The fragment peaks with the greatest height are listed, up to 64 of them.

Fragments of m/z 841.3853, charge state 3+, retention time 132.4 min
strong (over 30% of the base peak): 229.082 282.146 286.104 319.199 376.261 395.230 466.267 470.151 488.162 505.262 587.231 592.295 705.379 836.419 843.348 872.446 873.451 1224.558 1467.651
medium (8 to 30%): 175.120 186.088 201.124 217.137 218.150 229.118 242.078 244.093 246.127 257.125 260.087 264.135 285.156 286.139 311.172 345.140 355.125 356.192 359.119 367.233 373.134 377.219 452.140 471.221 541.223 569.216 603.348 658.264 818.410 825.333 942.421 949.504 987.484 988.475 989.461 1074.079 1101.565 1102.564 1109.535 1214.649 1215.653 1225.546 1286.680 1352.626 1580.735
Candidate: [+27.9949]-AEGSDVANAVLDGADC[+57.0215]IMLSGETAK
Reliability: 90%
Mods: formylation on the N-terminus and carbamidomethylation on C16
Elemental formula: C102H168N28O42S2
Precursor error: +1.1 ppm
Share of listed intensity explained: 66%
Bond coverage: 19 of 24
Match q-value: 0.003
Protein: Pyruvate kinase PKM (Pkm, P52480)
Position in protein: 343-367
Observed mass: 2521.134 Da
Explained peaks: 186.088 -> int(AN); 201.124 -> y2-NH3+; 218.150 -> y2+; 229.082 -> b2+; 229.118 -> int(LD); 242.078 -> int(GSD-H2O); 244.093 -> int(DGA); 257.125 -> int(ANA); 260.087 -> int(GSD); 285.156 -> int(VAN); 286.104 -> b3+; 286.139 -> int(DVA); 319.199 -> y3+; 345.140 -> a4+; 355.125 -> b4-H2O+; 356.192 -> int(VANA); 359.119 -> int(DGAD); 373.134 -> b4+; 470.151 -> b5-H2O+; 488.162 -> b5+; 505.262 -> y5+; 569.216 -> b6-H2O+; 587.231 -> b6+; 592.295 -> y6+; 658.264 -> b7+; 705.379 -> y7+; 818.410 -> y8-H2O+; 825.333 -> b9-H2O+; 836.419 -> y8+; 843.348 -> b9+; 942.421 -> b10+; 949.504 -> y9+; 1109.535 -> y10+; 1224.558 -> y11+; 1352.626 -> y13+; 1467.651 -> y14+; 1580.735 -> y15+

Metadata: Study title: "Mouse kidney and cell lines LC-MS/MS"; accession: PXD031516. The sample was obtained from Mus musculus. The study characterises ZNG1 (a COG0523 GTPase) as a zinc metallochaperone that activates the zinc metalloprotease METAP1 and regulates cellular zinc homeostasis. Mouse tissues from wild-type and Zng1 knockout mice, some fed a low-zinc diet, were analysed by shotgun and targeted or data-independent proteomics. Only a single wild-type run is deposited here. Recorded for this sample: genotype: wild type. The digest was prepared with trypsin. Fragmented using HCD.